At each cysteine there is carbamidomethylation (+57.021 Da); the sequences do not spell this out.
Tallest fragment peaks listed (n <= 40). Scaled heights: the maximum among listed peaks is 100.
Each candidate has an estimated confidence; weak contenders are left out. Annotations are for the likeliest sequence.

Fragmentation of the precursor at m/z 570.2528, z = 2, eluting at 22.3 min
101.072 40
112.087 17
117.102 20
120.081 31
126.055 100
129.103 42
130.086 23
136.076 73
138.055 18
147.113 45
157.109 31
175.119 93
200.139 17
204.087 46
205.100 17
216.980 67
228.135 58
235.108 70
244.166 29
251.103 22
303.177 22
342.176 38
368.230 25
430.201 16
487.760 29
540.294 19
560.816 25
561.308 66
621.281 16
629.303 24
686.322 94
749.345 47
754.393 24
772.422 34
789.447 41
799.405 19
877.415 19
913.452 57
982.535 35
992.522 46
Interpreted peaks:
m/z 175.12: y1
m/z 621.28: y5
m/z 749.35: y7
m/z 877.42: y8
m/z 157.11: y1-18
m/z 430.20: y8-18^2
m/z 235.11: a2
m/z 101.07: imm(Q)
m/z 112.09: imm(R-17)
m/z 120.08: imm(F)
Call: DFQGATEESR
Est. probability: 80%
Measured neutral mass: 1138.491 Da

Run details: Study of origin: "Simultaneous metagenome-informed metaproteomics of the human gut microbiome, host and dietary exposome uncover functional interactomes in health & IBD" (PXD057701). The study's record names Homo sapiens and Mus musculus. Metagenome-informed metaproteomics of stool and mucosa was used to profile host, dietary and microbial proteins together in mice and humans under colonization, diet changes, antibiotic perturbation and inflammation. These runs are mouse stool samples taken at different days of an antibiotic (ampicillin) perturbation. Proteolytic enzyme: trypsin. Fragmented using HCD.